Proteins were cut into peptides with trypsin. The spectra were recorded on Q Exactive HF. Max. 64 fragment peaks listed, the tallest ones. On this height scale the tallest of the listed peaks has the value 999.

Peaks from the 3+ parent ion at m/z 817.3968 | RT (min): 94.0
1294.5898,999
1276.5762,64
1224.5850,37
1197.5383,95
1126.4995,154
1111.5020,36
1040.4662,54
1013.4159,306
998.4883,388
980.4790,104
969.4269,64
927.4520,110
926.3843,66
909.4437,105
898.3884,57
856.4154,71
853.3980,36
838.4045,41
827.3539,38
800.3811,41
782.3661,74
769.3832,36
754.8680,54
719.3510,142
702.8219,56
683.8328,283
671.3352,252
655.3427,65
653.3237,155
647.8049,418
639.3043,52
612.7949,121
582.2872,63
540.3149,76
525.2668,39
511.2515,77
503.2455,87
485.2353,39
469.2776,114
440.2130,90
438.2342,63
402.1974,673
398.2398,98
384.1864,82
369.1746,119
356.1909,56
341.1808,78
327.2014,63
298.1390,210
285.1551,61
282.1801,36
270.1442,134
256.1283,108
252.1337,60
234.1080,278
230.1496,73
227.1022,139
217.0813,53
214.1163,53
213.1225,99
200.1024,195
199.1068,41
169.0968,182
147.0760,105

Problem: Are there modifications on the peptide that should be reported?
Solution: No.

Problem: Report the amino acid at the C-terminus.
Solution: Glutamine, Q.

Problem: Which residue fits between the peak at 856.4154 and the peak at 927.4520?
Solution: The difference is 71.0366, which corresponds to alanine (A), residue mass 71.0371.

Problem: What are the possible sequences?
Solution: LAAAAAADGGSAAPEAAAAAAEPATPASQ
Conf.: near certain, 99%
Runners-up: none in contention

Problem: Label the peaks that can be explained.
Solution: y(4) (402.1974) | b(13) (998.4883) | y(2) (234.1080) | y(7) (671.3352) | APE internal (298.1390) | y(7)-H2O (653.3237) | PAT internal (270.1442) | AAPE internal (369.1746) | b(6) (469.2776) | b(12) (927.4520) | PAS internal (256.1283) | y(1) (147.0760) | b(12)-H2O (909.4437) | b(13)-H2O (980.4790) | b(5) (398.2398) | PEAAA internal (440.2130) | y(5) (503.2455) | y(4)-H2O (384.1864) | ATPA internal (341.1808) | PEAAAA internal (511.2515) | b(7) (540.3149) | y(8)-H2O (782.3661) | b(11) (856.4154) | b(8) (655.3427) | b(4) (327.2014) | PATPA internal (438.2342) | AAAA internal (285.1551) | PAT-H2O internal (252.1337) | y(2)-NH3 (217.0813) | AAA internal (214.1163) | y(8) (800.3811) | b(11)-H2O (838.4045) | y(5)-H2O (485.2353) | PATPAS internal (525.2668) | b(15) (1224.5850) | y(9)-H2O (853.3980) | b(10) (769.3832)

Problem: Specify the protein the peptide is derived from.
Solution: Aminoacyl-transfer RNA synthetases class-II family profile domain-containing protein (CHLRE_02g142352v5, A0A2K3E417), residues 884 to 912.

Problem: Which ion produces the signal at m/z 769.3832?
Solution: The annotation at m/z 769.3832 is b(10), which stands for the first 10 residues (LAAAAAADGG), charge 1+.

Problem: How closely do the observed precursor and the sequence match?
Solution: Error in ppm: -1.4 (calculated m/z 817.3980).